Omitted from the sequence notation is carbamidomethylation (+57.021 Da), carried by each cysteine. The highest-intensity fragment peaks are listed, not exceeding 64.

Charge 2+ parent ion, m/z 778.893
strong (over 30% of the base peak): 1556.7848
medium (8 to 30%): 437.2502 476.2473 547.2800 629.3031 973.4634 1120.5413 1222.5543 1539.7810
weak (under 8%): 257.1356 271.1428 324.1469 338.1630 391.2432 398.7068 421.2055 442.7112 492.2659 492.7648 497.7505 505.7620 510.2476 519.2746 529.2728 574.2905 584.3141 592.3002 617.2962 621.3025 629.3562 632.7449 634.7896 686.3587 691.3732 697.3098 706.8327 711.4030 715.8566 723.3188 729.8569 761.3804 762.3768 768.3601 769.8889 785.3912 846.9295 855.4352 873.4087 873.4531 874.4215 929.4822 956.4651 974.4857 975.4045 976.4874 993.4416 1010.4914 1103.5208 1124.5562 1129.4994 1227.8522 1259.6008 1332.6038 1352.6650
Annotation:
1556.7848	parent
973.4634	y9
1120.5413	y10
437.2502	b4
629.3031	y11++
476.2473	y4
547.2800	y5
584.3141	b5
1352.6650	y12-H2O
785.3912	y7
769.8889	parent-H2O++
1103.5208	y10-NH3
505.7620	b9++
529.2728	y5-H2O
1010.4914	b9
873.4531	b8
855.4352	b8-H2O
768.3601	y7-NH3
Putative peptide: VSLHFTSTHATNNK [confident, 99%]
PTMs: none | Elemental formula: C67H105N21O22 | Calculated mass: 1555.7743 Da | Matched intensity: 58% | Cleavages seen: 7 of 13 | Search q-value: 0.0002 | From protein: Anosmin-1 (ANOS1, P23352) | Protein positions: 390-403 | Stretches of unproven order: V1-L3, T6-S7, T11-K14

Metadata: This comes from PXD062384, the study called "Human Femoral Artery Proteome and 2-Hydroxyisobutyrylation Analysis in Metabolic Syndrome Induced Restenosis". Sample: Homo sapiens. The proteins underwent trypsin digestion. Source instrument: timsTOF Pro. Fragment peaks have been charge-reduced to 1+ wherever their charge could be determined.